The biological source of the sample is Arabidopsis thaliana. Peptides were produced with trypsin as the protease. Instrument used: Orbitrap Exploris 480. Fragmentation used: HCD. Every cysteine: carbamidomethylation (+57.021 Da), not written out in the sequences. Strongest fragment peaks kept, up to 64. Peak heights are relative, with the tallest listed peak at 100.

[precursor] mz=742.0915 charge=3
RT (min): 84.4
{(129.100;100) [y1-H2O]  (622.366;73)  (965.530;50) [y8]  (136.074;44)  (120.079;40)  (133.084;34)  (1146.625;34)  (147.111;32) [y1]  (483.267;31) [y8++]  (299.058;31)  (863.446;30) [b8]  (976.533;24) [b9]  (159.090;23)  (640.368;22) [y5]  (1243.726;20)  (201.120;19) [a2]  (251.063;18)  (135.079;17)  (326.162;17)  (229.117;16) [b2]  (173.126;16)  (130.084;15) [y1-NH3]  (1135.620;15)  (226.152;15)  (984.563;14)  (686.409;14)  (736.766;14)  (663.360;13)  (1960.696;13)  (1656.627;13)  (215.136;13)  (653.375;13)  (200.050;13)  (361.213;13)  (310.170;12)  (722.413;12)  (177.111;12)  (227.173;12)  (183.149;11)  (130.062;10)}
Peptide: VEIAHIAELIGLPLDHVEKK (probable)
Matched intensity: 36%
Cleavages seen: 6 of 19
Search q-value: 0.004
Stretches of unproven order: V1-E2, I3-E8, I10-L12, P13-D15, H16-K19